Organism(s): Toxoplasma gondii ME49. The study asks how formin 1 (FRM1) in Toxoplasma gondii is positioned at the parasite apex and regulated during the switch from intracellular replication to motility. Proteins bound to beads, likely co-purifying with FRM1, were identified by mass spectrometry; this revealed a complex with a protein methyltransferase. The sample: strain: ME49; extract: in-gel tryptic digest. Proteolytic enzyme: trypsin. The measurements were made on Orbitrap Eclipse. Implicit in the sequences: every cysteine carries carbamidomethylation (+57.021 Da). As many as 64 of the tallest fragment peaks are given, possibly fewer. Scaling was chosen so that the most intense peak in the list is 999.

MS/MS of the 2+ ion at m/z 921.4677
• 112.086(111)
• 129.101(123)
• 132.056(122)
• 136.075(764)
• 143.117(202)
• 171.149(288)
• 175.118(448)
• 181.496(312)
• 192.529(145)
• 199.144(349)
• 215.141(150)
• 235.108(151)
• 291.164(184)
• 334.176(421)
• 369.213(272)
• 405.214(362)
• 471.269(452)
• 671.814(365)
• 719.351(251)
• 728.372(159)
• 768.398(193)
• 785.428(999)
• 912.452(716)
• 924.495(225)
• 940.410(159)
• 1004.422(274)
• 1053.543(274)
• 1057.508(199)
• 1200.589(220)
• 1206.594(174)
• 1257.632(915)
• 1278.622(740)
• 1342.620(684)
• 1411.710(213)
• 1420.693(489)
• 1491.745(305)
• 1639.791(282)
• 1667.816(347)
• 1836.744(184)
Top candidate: GIYAYGFERPSAVQQR
Conf.: fairly confident, 90%
PTMs: none
Chemical formula: C83H124N24O24
Intensity explained: 59%
Backbone bonds with an ion: 6 of 15
Protein's organism: Toxoplasma gondii
Order not shown by the fragments: G1-Y3, Y5-E8, P10-V13
Peaks accounted for: 112.086 imm R-NH3, 136.075 imm Y, 143.117 a2, 175.118 y1, 235.108 int(YA), 334.176 b3, 405.214 b4, 471.269 y8 2+, 768.398 y7-NH3, 785.428 y7, 912.452 precursor-H2O 2+, 924.495 y8-NH3, 1053.543 y9-NH3, 1057.508 b9, 1257.632 y11-NH3, 1411.710 b13, 1420.693 y12-NH3, 1491.745 y13-NH3, 1667.816 b15